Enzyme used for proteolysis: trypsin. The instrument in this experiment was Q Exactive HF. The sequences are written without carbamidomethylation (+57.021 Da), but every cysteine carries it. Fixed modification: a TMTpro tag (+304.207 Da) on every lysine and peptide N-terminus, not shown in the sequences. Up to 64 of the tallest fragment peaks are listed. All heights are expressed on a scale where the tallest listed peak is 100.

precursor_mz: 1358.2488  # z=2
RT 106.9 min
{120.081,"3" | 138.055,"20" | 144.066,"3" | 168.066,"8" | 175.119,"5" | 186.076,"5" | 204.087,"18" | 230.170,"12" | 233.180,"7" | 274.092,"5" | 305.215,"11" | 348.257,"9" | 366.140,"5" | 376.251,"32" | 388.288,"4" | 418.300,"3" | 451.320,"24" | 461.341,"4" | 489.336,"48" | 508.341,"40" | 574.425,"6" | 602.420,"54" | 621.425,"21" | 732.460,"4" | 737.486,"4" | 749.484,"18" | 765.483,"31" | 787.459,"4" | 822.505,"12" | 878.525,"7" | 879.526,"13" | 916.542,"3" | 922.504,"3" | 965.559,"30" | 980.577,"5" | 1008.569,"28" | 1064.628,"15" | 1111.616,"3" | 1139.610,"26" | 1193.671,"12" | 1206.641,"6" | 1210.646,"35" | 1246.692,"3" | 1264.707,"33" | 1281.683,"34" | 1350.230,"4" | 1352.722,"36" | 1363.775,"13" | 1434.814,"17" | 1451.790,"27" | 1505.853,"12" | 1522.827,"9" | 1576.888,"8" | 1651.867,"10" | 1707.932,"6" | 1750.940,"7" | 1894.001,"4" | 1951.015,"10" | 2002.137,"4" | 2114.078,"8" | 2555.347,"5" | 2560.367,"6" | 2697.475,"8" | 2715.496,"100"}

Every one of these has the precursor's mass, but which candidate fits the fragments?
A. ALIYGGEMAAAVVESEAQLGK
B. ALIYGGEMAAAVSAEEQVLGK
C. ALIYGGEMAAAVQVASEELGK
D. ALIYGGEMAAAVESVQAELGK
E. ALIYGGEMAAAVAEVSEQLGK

The answer is E. Tally of matched b and y ions: 25 for A, 24 for B, 24 for C, 24 for D and 32 for E.

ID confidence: 0.99
Identified fragments: 305.215 cleaved tag | 348.257 a1 | 376.251 b1 | 451.320 y1 | 461.341 a2 | 489.336 b2 | 508.341 y2 | 574.425 a3 | 602.420 b3 | 621.425 y3 | 732.460 y4-NH3 | 737.486 a4 | 749.484 y4 | 765.483 b4 | 822.505 b5 | 878.525 y5 | 879.526 b6 | 965.559 y6 | 980.577 a7 | 1008.569 b7 | 1064.628 y7 | 1111.616 a8 | 1139.610 b8 | 1193.671 y8 | 1210.646 b9 | 1246.692 y9-H2O | 1264.707 y9 | 1281.683 b10 | 1352.722 b11 | 1363.775 y10 | 1434.814 y11 | 1451.790 b12 | 1505.853 y12 | 1522.827 b13 | 1576.888 y13 | 1651.867 b14 | 1707.932 y14 | 1750.940 b15 | 1894.001 y16 | 1951.015 y17 | 2114.078 y18 | 2715.496 parent